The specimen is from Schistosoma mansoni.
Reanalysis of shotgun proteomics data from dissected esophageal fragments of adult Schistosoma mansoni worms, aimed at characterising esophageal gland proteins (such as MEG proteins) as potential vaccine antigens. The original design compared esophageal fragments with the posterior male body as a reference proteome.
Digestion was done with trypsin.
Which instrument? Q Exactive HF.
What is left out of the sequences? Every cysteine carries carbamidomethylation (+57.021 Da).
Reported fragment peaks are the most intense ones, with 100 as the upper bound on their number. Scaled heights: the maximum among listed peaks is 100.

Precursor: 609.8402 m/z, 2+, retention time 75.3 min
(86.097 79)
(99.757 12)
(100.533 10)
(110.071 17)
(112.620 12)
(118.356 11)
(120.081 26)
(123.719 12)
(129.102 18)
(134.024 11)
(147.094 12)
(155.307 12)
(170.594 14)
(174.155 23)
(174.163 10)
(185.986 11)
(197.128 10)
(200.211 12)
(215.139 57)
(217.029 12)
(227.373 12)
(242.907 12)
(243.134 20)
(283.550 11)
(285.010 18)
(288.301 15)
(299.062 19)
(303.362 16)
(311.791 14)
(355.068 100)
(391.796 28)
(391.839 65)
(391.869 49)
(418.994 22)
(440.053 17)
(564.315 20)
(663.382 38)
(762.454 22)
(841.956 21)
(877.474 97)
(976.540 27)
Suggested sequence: ELVDVVEFLR
Match probability: 0.99
PTMs: none
Molecular formula: C56H91N13O17
Calculated mass: 1217.6656 Da
Bond coverage: 5 of 9
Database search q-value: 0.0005
Order not fixed by the main ion series: E1-L2, E7-R10
Assigned peaks: y4 = 564.315, y5 = 663.382, y6 = 762.454, y7 = 877.474, y8 = 976.540, b2 = 243.134, a2 = 215.139, imm. L/I = 86.097, imm. F = 120.081